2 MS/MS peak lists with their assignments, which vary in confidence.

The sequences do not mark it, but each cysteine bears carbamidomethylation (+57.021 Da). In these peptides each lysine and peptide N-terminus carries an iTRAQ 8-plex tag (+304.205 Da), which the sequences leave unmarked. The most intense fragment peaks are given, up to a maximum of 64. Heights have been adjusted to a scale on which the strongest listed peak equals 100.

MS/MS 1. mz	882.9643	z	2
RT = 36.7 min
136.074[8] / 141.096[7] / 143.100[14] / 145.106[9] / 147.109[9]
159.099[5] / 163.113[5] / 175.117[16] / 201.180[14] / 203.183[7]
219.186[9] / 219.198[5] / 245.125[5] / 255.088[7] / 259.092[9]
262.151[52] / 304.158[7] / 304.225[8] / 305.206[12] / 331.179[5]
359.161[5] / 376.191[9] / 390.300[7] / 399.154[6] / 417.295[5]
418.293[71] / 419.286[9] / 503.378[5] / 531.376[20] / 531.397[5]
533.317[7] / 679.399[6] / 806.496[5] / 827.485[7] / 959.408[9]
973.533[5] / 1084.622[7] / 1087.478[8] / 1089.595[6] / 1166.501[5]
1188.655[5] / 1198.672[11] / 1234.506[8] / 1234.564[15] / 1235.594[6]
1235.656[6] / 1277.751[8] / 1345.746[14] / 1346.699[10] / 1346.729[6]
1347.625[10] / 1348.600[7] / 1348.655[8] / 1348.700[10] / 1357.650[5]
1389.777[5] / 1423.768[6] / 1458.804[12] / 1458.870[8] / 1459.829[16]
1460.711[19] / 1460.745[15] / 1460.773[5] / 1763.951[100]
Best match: LIFQYASFN[+0.9840]NSR (confidence 0.65) or LIFQYASFNN[+0.9840]SR (confidence 0.25)
Neutral mass: 1763.914 Da
Annotation for the leading candidate: 175.117: y1 | 262.151: y2 | 376.191: y3 | 959.408: y8 | 1087.478: y9 | 1234.564: y10 | 1347.625: y11 | 418.293: b1 | 531.376: b2 | 806.496: b4 | 245.125: y2-NH3 | 359.161: y3-NH3 | 390.300: a1 | 503.378: a2 | 136.074: imm(Y)

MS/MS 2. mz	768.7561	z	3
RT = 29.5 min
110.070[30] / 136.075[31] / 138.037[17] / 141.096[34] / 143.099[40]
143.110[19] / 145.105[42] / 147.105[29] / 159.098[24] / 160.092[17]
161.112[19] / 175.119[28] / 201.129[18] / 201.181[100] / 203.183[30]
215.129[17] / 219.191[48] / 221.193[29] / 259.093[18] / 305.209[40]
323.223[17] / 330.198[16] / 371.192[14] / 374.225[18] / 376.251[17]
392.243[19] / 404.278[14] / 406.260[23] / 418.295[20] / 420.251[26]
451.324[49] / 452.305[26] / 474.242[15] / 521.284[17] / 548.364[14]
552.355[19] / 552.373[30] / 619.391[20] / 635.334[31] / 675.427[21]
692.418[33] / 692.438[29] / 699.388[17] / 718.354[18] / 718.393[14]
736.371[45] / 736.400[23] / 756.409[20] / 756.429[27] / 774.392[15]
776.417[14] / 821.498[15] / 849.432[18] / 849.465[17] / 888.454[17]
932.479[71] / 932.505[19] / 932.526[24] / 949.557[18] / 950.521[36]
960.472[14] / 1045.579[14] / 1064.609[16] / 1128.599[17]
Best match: TN[+0.9840]NTLTIIDSGIGM[+15.9949]TK (confidence 0.80) or TNN[+0.9840]TLTIIDSGIGM[+15.9949]TK (confidence 0.15)
Neutral mass: 2303.246 Da
Annotation for the leading candidate: 451.324: y1 | 552.373: y2 | 699.388: y3 | 756.429: y4 | 1128.599: y8 | 406.260: b1 | 521.284: b2 | 635.334: b3 | 736.371: b4 | 849.465: b5 | 950.521: b6 | 718.354: b4-H2O | 932.505: b6-H2O | 1045.579: b7-H2O

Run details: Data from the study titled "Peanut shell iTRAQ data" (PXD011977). The sample under study is from Arachis hypogaea. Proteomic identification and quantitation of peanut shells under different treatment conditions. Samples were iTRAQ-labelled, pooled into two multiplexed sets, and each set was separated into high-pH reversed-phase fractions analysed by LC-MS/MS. Conditions of this sample: run type: fraction series; material: shell; extract: high-pH reversed-phase peptide fraction; itraq channels: mixed treatment conditions. The peptides result from digestion with trypsin. MS instrument: TripleTOF 5600.